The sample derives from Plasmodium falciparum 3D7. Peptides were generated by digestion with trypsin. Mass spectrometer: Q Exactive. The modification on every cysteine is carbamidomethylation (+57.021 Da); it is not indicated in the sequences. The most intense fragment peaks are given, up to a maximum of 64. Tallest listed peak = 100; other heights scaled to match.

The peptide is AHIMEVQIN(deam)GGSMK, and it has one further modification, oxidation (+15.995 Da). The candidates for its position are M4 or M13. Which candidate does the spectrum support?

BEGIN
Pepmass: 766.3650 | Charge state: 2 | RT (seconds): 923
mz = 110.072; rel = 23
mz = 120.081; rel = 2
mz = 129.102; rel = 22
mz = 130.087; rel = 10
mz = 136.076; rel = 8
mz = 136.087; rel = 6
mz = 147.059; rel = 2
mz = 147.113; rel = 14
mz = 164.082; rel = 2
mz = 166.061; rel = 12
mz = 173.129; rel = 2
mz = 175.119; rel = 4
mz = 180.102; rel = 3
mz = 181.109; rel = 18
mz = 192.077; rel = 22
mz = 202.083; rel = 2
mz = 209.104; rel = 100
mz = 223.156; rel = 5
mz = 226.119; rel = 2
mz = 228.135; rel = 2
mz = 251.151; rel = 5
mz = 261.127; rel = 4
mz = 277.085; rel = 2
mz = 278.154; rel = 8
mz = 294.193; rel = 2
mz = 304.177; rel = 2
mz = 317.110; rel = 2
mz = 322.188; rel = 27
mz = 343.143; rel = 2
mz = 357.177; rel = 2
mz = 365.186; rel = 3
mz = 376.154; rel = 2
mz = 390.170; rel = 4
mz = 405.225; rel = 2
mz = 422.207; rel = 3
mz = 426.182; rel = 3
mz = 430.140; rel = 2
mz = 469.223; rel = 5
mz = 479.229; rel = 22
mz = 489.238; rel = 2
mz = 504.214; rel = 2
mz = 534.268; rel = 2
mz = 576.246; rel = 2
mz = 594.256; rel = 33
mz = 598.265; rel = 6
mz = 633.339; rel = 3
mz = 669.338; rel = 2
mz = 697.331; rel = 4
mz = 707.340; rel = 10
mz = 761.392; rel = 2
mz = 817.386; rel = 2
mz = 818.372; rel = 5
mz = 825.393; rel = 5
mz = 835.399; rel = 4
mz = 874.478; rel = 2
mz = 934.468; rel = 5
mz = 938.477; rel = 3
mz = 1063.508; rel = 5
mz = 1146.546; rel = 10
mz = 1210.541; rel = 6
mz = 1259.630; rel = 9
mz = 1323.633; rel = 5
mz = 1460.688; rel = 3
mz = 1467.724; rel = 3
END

It is on M4, making the peptide AHIM(ox)EVQIN(deam)GGSMK. y5 at 479.229, y6 at 594.256 and y7 at 707.340: consistent with M4, not with M13.

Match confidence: 0.99
Peaks accounted for: 147.113 is y1 +K; 278.154 is y2 +M; 365.186 is y3 +S; 422.207 is y4 +G; 479.229 is y5 +G; 594.256 is y6 +N(deam); 707.340 is y7 +I; 835.399 is y8 +Q; 934.468 is y9 +V; 1063.508 is y10 +E; 1210.541 is y11 +M(ox); 1323.633 is y12 +I; 1460.688 is y13 +H; 209.104 is b2 +AH; 322.188 is b3 +I; 469.223 is b4 +M(ox); 598.265 is b5 +E; 697.331 is b6 +V; 825.393 is b7 +Q; 938.477 is b8 +I; 129.102 is y1-H2O; 130.087 is y1-NH3; 261.127 is y2-NH3; 576.246 is y6-H2O; 817.386 is y8-H2O; 818.372 is y8-NH3; 1146.546 is y11-CH4SO; 1259.630 is y12-CH4SO; 304.177 is b3-H2O; 405.225 is b4-CH4SO; 534.268 is b5-CH4SO; 633.339 is b6-CH4SO; 761.392 is b7-CH4SO; 874.478 is b8-CH4SO; 181.109 is a2; 294.193 is a3; 669.338 is a6; 202.083 is int(GGS); 223.156 is int(HI-CO); 228.135 is int(VQ); 251.151 is int(HI); 277.085 is int(M(ox)E); 317.110 is int(N(deam)GGS); 357.177 is int(EVQ); 376.154 is int(M(ox)EV); 390.170 is int(IM(ox)E); 489.238 is int(IM(ox)EV); 504.214 is int(M(ox)EVQ); 110.072 is H immonium